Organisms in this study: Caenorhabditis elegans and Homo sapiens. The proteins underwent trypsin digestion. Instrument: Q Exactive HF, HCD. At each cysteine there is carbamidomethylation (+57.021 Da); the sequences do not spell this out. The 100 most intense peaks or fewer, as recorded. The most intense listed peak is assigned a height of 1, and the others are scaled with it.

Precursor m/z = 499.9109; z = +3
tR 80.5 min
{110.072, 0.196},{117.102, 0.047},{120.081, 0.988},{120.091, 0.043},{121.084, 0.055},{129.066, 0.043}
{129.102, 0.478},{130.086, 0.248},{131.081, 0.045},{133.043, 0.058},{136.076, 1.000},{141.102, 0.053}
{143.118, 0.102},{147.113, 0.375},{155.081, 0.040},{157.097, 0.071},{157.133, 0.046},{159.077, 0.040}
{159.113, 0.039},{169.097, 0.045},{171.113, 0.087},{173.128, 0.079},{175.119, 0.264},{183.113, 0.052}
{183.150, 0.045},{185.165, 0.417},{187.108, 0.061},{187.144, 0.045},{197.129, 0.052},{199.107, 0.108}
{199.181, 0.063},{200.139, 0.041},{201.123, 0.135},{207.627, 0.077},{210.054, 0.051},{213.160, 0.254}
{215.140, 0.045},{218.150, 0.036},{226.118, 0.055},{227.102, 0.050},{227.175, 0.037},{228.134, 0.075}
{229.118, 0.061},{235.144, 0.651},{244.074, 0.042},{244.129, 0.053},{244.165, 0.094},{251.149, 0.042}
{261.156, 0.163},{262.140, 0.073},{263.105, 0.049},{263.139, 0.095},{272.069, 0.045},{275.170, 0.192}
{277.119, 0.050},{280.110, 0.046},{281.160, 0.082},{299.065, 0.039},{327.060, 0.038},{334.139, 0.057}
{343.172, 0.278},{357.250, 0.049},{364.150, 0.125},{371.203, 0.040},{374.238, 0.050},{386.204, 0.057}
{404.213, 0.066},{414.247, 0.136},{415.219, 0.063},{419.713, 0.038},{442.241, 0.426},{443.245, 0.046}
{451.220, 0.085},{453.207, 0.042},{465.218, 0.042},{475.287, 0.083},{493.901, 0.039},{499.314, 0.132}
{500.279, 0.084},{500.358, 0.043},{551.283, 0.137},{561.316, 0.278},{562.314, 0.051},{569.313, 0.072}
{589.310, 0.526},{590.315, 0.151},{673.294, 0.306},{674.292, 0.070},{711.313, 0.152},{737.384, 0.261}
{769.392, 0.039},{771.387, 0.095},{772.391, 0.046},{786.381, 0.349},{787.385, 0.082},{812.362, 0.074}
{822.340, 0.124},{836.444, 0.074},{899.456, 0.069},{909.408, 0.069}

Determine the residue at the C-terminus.
K = lysine.

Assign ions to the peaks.
  147.113 y1
  218.150 y2
  275.170 y3
  404.213 y4
  551.283 y5
  711.313 y6
  812.362 y7
  909.408 y8
  343.172 b3
  442.241 b4
  589.310 b5
  129.102 y1-H2O
  130.086 y1-NH3
  200.139 y2-H2O
  201.123 y2-NH3
  386.204 y4-H2O
  769.392 b7-H2O
  465.218 b8-H2O^2
  414.247 a4
  561.316 a5
  493.901 prec-H2O^3
  334.139 FEG internal
  371.203 RDV internal
  120.081 imm. F
  133.043 imm. C(cam)
  121.084 imm. F M+1
  443.245 b4 M+1
  562.314 a5 M+1
  590.315 b5 M+1

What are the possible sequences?
ARDVFPTCFEGAK
Estimated probability: 99%
Could also be: none found

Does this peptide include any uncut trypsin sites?
Missed cleavage count: 1; located after R2.

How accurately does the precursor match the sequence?
Referenced to the computed m/z of 499.9100, the error is +1.8 ppm.

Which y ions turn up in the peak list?
y1, y2, y3, y4, y5, y6, y7 and y8.